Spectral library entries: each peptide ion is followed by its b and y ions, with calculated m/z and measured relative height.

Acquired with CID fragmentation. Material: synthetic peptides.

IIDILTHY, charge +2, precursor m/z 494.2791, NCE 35
182.081 15 y1+
227.175 27 b2+
267.140 1 y4++
319.140 5 y2+
342.202 10 b3+
381.195 12 y6++
403.742 19 b7++
420.188 15 y3+
437.737 3 y7++
455.286 13 b4+
533.272 19 y4+
568.370 7 b5+
646.356 11 y5+
669.418 3 b6+
761.383 100 y6+
806.477 19 b7+
874.467 4 y7+

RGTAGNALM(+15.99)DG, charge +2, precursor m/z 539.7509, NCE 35
191.066 9 y2+
214.130 1 b2+
315.178 4 b3+
338.102 27 y3+
371.204 8 b8++
386.215 7 b4+
443.236 4 b5+
444.721 44 b9++
451.186 18 y4+
502.235 100 b10++
522.223 43 y5+
557.279 11 b6+
628.316 25 b7+
636.266 3 y6+
693.287 7 y7+
741.400 58 b8+
764.324 4 y8+
865.372 1 y9+
888.436 28 b9+

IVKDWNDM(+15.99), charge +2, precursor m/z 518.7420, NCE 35
166.053 4 y1+
213.160 23 b2+
281.080 8 y2+
341.255 5 b3+
395.123 10 y3+
412.666 1 y6++
436.219 2 b7++
456.282 5 b4+
462.200 2 y7++
581.202 4 y4+
642.361 9 b5+
696.229 30 y5+
756.404 8 b6+
824.324 100 y6+
871.431 9 b7+
923.393 6 y7+

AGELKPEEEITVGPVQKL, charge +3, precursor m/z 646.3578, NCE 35
244.166 1 y4++
258.108 3 b3+
260.197 17 y2+
292.692 6 y5++
363.195 1 b7++
371.193 28 b4+
388.255 17 y3+
421.261 9 y8++
477.803 7 y9++
487.324 5 y4+
492.238 11 b9++
499.287 53 b5+
542.324 5 y10++
548.780 37 b10++
584.377 100 y5+
596.340 17 b6+
599.304 69 b11++
606.845 7 y11++
641.398 8 y6+
671.367 3 y12++
677.348 78 b13++
719.893 5 y13++
725.383 8 b7+
740.466 33 y7+
775.409 36 b15++
783.940 5 y14++
839.438 93 b16++
840.483 39 y15++
841.514 31 y8+
854.425 11 b8+
903.486 84 b17++
905.004 45 y16++
954.598 2 y9+
983.468 20 b9+
1096.552 10 b10+
1197.600 5 b11+
1296.668 8 b12+
1353.690 2 b13+

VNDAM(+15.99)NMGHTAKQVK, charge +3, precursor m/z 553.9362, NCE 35
214.119 11 b2+
329.146 7 b3+
337.713 2 y6++
400.183 1 b4+
406.243 1 y7++
434.754 6 y8++
493.695 1 b9++
500.274 6 y9++
502.335 2 y4+
544.218 2 b10++
557.295 3 y10++
573.372 2 y5+
630.813 33 y11++
666.332 28 y12++
674.420 3 y6+
707.814 3 b13++
723.845 100 y13++
757.348 4 b14++
780.867 75 y14++
868.500 1 y8+

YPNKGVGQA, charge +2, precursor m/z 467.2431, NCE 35
218.114 1 y2+
261.123 12 b2+
275.135 9 y3+
337.185 2 y7++
374.203 4 y4+
375.166 3 b3+
385.711 100 y8++
422.719 20 b8++
431.225 5 y5+
503.261 6 b4+
559.320 5 y6+
560.283 3 b5+
659.351 23 b6+
673.363 34 y7+
716.373 5 b7+
770.416 19 y8+
844.431 1 b8+

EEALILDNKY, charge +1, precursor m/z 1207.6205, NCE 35
424.219 45 y3+
443.214 24 b4+
539.246 54 y4+
556.298 58 b5+
652.330 100 y5+
669.382 32 b6+
765.414 51 y6+
784.409 41 b7+
878.498 38 y7+
898.452 36 b8+
949.535 80 y8+
1026.547 64 b9+
1078.578 19 y9+

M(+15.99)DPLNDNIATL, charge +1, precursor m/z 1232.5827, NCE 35
473.206 1 b4+
587.249 5 b5+
702.276 12 b6+
760.384 4 y7+
816.319 10 b7+
873.468 2 y8+
929.403 100 b8+
970.520 56 y9+
1000.440 61 b9+
1085.547 2 y10+
1101.488 60 b10+

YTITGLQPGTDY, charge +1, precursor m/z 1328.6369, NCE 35
479.250 1 b4+
536.271 2 b5+
552.230 100 y5+
649.356 13 b6+
680.289 35 y6+
777.414 97 b7+
793.373 2 y7+
850.394 8 y8+
874.467 3 b8+
931.488 8 b9+
951.442 22 y9+
1032.536 21 b10+
1064.526 11 y10+
1147.563 42 b11+
1165.573 2 y11+

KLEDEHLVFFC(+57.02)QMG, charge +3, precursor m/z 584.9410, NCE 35
207.080 3 y2+
482.759 3 b8++
486.256 9 b4+
495.169 9 y4+
556.293 5 b9++
629.827 6 b10++
709.842 9 b11++
773.872 100 b12++
839.392 1 b13++

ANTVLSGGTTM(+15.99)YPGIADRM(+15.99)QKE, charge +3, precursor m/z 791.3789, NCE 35
287.135 2 b3+
386.203 4 b4+
499.287 3 b5+
551.249 2 y4+
580.790 5 y10++
586.320 3 b6+
643.341 2 b7+
662.322 2 y11++
707.350 1 y5+
735.839 2 y12++
836.887 7 y14++
865.398 22 y15++
893.415 1 y7+
893.909 55 y16++
911.444 1 b18++
937.425 86 y17++
984.961 10 b19++
993.967 100 y18++
1043.501 21 y19++
1049.493 1 b11+
1094.025 9 y20++
1113.038 1 b21++

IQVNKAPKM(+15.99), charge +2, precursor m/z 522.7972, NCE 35
166.053 15 y1+
242.150 56 b2+
294.148 10 y2+
295.670 3 y5++
341.218 13 b3+
352.692 2 y6++
391.201 56 y3+
402.226 13 y7++
440.274 28 b8++
455.261 6 b4+
462.238 29 y4+
466.255 37 y8++
583.356 10 b5+
590.333 14 y5+
654.393 44 b6+
704.376 39 y6+
751.446 5 b7+
803.444 100 y7+
879.541 24 b8+
931.503 1 y8+